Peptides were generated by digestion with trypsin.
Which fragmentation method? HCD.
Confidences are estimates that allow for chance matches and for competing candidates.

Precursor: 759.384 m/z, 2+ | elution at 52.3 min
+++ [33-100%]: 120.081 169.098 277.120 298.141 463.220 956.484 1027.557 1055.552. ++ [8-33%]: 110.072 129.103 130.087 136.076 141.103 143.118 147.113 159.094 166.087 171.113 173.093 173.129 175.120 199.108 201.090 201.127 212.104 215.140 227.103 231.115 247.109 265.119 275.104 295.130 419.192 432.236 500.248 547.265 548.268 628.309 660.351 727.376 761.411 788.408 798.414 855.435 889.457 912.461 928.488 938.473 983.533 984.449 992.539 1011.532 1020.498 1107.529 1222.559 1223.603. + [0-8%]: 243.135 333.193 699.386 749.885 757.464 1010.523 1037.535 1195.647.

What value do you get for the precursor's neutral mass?
With 1.00728 as the proton mass, (m/z − 1.00728) × 2 = 1516.753 Da.

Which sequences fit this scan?
RDLDQVAGTVPAEF
Match confidence: 99%

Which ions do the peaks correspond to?
120.081  imm(F)
166.087  y1
277.120  y2-H2O
295.130  y2
298.141  int(PAE)
463.220  y4
500.248  b4
628.309  b5
699.386  a6
727.376  b6
798.414  b7
855.435  b8
928.488  a9
938.473  b9-H2O
956.484  b9
1027.557  a10
1037.535  b10-H2O
1055.552  b10

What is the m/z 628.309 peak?
At m/z 628.309: b5, corresponding to the first 5 residues (RDLDQ), charge 1+.

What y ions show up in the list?
y1, y2 and y4.